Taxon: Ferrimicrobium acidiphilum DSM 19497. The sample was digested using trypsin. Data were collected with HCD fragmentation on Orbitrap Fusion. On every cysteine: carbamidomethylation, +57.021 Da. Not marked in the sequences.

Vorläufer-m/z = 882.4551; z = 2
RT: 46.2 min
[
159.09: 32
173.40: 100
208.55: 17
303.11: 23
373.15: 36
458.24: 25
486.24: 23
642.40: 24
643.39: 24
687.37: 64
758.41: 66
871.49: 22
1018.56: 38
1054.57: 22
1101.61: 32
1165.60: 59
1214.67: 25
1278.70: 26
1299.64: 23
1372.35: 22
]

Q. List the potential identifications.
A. WADLIM[Oxidation]FLAPDTVQK [almost certain, 99%]

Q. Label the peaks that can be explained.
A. {"159.09": "immonium W", "373.15": "b3", "458.24": "a4", "486.24": "b4", "687.37": "y6", "758.41": "y7", "871.49": "y8", "1018.56": "y9", "1165.60": "y10", "1214.67": "y11-CH4SO"}

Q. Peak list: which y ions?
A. y6, y7, y8, y9 and y10.

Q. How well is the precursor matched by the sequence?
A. The theoretical value, m/z 882.4555, yields a relative error of -0.4 ppm.